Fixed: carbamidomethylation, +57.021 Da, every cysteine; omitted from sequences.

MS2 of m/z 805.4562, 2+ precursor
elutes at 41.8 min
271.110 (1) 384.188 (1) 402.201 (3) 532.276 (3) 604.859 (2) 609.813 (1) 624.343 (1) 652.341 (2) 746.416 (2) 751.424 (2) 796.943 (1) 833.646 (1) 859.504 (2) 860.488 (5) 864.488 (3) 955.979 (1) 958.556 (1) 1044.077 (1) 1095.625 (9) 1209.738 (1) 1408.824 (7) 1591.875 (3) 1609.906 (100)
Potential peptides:
- NSSIIHVILTGGVGSR 90%
Modified residues: none
Protein match: Mannose-1-phosphate guanylyltransferase (GDP) (Fjoh_0355, A5FN33)
Taxon: Flavobacterium johnsoniae
Precursor neutral mass: 1608.898 Da
Stretches of unproven order: N1-S2, S3-I4, L9-T10, G11-R16
Labelled peaks: 384.188 b4-H2O, 402.201 b4, 532.276 y6, 604.859 y12²⁺, 624.343 a6, 652.341 b6, 746.416 y8, 751.424 b7, 796.943 prec-NH3²⁺, 859.504 y9, 864.488 b8, 958.556 y10, 1095.625 y11, 1408.824 y14, 1609.906 prec

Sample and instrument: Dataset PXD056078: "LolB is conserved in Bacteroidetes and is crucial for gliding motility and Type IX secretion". Origin (species): Flavobacterium johnsoniae. Protease: trypsin. The measurements were made on timsTOF Pro.